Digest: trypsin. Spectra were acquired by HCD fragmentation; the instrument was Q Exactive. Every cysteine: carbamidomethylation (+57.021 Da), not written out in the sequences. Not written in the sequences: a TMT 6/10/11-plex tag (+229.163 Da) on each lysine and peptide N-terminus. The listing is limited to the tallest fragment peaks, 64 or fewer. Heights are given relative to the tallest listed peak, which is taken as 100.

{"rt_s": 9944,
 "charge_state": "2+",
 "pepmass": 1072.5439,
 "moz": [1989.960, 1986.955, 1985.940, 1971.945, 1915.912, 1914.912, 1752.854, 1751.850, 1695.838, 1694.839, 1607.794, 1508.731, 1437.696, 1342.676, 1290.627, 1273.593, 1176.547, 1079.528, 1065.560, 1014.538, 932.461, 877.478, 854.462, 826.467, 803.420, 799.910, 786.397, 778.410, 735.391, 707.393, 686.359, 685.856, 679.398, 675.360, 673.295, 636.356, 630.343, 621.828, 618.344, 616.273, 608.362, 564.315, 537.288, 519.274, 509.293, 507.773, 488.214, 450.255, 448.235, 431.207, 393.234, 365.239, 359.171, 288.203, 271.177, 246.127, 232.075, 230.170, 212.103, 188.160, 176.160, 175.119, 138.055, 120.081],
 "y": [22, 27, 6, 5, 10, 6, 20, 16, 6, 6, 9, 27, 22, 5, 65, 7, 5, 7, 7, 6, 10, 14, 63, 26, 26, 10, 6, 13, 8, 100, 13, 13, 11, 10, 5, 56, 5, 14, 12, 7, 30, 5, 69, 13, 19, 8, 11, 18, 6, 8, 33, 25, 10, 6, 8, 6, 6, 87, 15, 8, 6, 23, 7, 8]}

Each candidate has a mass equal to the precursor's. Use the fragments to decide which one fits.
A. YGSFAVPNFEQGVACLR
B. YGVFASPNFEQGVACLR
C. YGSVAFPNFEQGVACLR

The answer is C. For the b and y ions, the match counts are 18 for A, 16 for B and 22 for C.

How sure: 0.99
Labelled peaks: 120.081 [Imm-F] | 175.119 [y1+] | 212.103 [internal PN] | 230.170 [tag ion] | 232.075 [internal AC] | 271.177 [y2-NH3+] | 288.203 [y2+] | 359.171 [internal FPN] | 365.239 [a1+] | 393.234 [b1+] | 431.207 [y3-NH3+] | 448.235 [y3+] | 450.255 [b2+] | 488.214 [internal PNFE] | 509.293 [a3+] | 519.274 [y4+] | 537.288 [b3+] | 608.362 [a4+] | 616.273 [internal PNFEQ] | 618.344 [y5+] | 636.356 [b4+] | 673.295 [internal PNFEQG] | 675.360 [y6+] | 679.398 [a5+] | 707.393 [b5+] | 786.397 [y7-NH3+] | 803.420 [y7+] | 826.467 [a6+] | 854.462 [b6+] | 932.461 [y8+] | 1065.560 [b8+] | 1079.528 [y9+] | 1176.547 [y10-NH3+] | 1273.593 [y11-NH3+] | 1290.627 [y11+] | 1437.696 [y12+] | 1508.731 [y13+] | 1607.794 [y14+] | 1694.839 [y15+] | 1695.838 [y15+ isotope] | 1751.850 [y16+] | 1752.854 [y16+ isotope]